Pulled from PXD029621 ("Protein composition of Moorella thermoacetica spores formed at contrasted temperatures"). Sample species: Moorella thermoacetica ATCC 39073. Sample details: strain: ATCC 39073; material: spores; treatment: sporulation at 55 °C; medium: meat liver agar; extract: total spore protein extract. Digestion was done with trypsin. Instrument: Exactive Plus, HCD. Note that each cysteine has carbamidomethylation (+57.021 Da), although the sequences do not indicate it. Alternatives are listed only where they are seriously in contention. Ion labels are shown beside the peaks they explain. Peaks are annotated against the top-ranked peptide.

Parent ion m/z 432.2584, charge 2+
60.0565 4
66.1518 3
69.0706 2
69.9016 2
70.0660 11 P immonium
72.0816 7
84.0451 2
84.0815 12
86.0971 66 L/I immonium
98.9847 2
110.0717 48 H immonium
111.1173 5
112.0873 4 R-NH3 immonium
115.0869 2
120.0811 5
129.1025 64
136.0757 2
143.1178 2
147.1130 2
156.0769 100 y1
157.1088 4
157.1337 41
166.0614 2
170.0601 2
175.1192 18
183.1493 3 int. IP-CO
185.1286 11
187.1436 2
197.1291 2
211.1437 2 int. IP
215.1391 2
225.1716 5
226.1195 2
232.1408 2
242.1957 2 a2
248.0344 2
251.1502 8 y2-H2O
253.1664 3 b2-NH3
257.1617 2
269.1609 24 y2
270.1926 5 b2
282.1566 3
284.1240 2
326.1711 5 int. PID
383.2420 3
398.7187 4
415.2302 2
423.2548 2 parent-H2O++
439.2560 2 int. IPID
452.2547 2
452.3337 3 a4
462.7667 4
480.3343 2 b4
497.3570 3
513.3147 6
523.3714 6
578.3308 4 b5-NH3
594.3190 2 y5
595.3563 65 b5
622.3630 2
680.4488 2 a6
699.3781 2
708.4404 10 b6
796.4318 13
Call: RIPIDLH
Probability: 95%
Formula: C39H66N12O10 | Error: -0.3 ppm | Share of listed intensity explained: 59% | Cleavages seen: 4 of 6 | Neutral mass: 862.502 Da | Residues whose order the peaks leave open: R1-I2, P3-I4